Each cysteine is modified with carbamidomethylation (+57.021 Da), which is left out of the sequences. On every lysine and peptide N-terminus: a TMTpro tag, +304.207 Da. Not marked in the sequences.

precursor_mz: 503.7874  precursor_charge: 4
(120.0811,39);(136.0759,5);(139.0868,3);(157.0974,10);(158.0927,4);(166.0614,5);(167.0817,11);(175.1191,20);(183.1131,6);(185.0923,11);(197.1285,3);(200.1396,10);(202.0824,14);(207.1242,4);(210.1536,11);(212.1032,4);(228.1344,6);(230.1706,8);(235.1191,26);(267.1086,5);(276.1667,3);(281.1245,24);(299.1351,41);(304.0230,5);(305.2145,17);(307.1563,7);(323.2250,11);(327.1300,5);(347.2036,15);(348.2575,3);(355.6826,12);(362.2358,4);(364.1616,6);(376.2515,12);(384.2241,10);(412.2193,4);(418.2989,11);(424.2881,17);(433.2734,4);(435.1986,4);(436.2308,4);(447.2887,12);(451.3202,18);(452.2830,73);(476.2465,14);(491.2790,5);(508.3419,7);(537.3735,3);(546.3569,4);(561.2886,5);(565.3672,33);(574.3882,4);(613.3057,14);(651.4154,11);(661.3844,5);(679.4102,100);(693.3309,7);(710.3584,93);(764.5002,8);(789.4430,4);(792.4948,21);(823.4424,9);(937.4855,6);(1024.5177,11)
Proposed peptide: FINLVPSNLPHEATR
Match confidence: 0.99
PTMs: only the fixed ones
Elemental formula: C85[13C]7H147N23[15N]2O25
Precursor mass error: +1.5 ppm
Protein match: Cytochrome P450 2E1 (Cyp2e1, P05182)
Taxon: Rattus norvegicus
Precursor neutral mass: 2011.120 Da
Residues the ladder does not order: none
Peak assignments: 120.08 [Imm-F] | 157.10 [internal PS-CO] | 158.09 [y_1-NH3] | 167.08 [internal PS-H2O] | 175.12 [y_1] | 185.09 [internal PS] | 197.13 [internal VP] | 200.14 [internal IN-CO] | 202.08 [internal SN] | 207.12 [internal PH-CO] | 228.13 [internal IN] | 235.12 [internal PH] | 267.11 [internal HE] | 276.17 [y_2] | 281.12 [internal PSN-H2O] | 299.14 [internal PSN] | 305.21 [tag ion] | 307.16 [y_5^2] | 347.20 [y_3] | 355.68 [y_6^2] | 364.16 [internal PHE] | 412.22 [internal PSNL] | 424.29 [a_1] | 435.20 [internal PHEA] | 452.28 [b_1] | 476.25 [y_4] | 537.37 [a_2] | 561.29 [y_10^2] | 565.37 [b_2] | 613.31 [y_5] | 651.42 [a_3] | 679.41 [b_3] | 693.33 [y_6-NH3] | 710.36 [y_6] | 764.50 [a_4] | 792.49 [b_4] | 823.44 [y_7] | 937.49 [y_8] | 1024.52 [y_9]

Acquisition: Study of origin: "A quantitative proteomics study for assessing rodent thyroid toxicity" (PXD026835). The sample is from Rattus norvegicus. Experimental condition: strain: Wistar (RjHan:WI), male; material: liver; fraction: 1. Proteins were subjected to digestion with trypsin. Spectra were acquired by HCD fragmentation; the instrument was Q Exactive HF.